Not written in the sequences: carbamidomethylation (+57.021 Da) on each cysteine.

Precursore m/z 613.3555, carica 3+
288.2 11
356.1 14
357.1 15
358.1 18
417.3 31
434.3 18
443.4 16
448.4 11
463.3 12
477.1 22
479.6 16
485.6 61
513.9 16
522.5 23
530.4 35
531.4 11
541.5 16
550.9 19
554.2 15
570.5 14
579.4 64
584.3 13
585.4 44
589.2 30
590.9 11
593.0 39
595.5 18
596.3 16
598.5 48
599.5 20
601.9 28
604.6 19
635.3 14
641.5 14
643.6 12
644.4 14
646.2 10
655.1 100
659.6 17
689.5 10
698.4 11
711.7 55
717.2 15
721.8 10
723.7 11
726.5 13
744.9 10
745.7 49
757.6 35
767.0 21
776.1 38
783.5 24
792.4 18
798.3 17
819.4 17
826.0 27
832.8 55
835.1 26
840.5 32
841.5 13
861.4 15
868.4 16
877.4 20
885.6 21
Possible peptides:
  REIIDVGGIQNLIELR (confidence 0.99)
Mods: none
Molecular formula: C80H140N24O25
Monoisotopic mass: 1837.0421 Da
Intensity explained: 36%
Bonds covered: 10 of 15
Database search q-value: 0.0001
Source protein: Ankyrin repeat domain-containing protein 2 (Ankrd2, Q9WV06)
Taxon: Mus musculus
Precursor neutral mass: 1837.045 Da
Fragment ions: 288.2 (y2); 417.3 (y3); 530.4 (y4); 531.4 (y4 isotope); 541.5 (b10²⁺); 598.5 (b11²⁺); 643.6 (y5); 655.1 (b12²⁺); 711.7 (b13²⁺); 726.5 (b6); 757.6 (y6); 776.1 (b14²⁺); 783.5 (b7); 832.8 (b15²⁺); 840.5 (b8); 885.6 (y7)

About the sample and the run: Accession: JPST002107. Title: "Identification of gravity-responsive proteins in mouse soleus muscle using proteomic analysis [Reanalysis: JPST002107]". The sample was sourced from Mus musculus. Proteomic study of mouse soleus muscle under altered gravity (spaceflight, hypergravity and hindlimb unloading) to find gravity-responsive proteins linked to muscle and bone loss. Muscles from male C57BL/6J mice were analysed against matched controls, and soluble and insoluble protein fractions appear to have been measured separately. Proteins were cut into peptides with trypsin. The instrument was LTQ Orbitrap Elite, and the fragmentation method was CID. Fragment m/z values are accurate only to about 0.5.